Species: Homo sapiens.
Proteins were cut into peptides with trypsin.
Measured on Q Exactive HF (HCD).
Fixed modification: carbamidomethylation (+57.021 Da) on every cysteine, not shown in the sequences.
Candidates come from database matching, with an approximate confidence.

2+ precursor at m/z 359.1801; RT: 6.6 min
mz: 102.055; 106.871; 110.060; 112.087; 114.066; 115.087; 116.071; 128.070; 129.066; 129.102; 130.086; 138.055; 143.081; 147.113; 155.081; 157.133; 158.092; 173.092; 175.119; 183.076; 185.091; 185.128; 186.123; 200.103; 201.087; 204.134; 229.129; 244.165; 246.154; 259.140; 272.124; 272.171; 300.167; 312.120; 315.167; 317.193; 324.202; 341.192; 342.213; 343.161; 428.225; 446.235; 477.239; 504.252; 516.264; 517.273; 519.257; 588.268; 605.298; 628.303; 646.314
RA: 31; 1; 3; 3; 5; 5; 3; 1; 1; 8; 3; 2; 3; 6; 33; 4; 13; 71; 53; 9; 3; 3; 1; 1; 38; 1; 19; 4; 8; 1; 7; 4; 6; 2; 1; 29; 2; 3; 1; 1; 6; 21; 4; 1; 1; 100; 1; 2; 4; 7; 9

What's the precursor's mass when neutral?
The value is 716.346 Da, the product of (m/z − 1.00728) and 2.

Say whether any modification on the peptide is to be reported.
No reportable modification.

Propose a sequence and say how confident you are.
AEAEAAR
Certainty: high, 98%

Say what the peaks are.
m/z 102.055: immonium E
m/z 112.087: immonium R-NH3
m/z 115.087: int(AA-CO)
m/z 143.081: int(AA)
m/z 158.092: y1-NH3+
m/z 173.092: a2+
m/z 175.119: y1+
m/z 183.076: b2-H2O+
m/z 201.087: b2+
m/z 229.129: y2-NH3+
m/z 246.154: y2+
m/z 259.140: y5++
m/z 272.124: b3+
m/z 300.167: y3-NH3+
m/z 317.193: y3+
m/z 343.161: int(AEAA)
m/z 428.225: y4-H2O+
m/z 446.235: y4+
m/z 517.273: y5+
m/z 628.303: y6-H2O+
m/z 646.314: y6+